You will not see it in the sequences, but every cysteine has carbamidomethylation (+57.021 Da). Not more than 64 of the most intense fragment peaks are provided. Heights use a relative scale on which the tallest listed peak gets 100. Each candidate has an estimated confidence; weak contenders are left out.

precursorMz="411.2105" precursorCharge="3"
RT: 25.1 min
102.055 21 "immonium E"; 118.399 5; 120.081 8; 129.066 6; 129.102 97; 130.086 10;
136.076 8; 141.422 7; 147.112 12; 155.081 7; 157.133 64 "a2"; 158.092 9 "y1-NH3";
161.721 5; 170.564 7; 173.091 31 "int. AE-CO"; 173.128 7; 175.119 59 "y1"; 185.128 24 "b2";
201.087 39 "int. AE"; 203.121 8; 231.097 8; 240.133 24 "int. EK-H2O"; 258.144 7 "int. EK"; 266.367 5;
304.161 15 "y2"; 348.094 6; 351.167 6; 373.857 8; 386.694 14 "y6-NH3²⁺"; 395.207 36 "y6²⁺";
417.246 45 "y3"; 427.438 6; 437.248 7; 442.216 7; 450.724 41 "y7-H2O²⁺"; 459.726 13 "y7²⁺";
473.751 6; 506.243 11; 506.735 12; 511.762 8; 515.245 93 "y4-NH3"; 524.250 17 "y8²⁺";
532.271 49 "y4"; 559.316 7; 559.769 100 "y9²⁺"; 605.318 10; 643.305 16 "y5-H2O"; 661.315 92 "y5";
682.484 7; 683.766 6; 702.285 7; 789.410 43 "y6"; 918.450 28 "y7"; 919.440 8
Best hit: LAEEKEDLER [0.99]
Molecular formula: C51H86N14O21 | Monoisotopic mass: 1230.6092 Da | Bonds covered: 9 of 9 | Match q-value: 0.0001 | Protein's organism: Marchantia polymorpha

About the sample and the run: The sample was sourced from Marchantia polymorpha. Experimental condition: run type: fraction series; material: thallus with rhizoids; pooled conditions: Tak-1, Tak-2, Mpfer-1, Mpmri-1; extract: strong cation exchange fractionation; fraction: SCX fraction 7. Digestion was done with trypsin. Setup: Q Exactive Plus, HCD.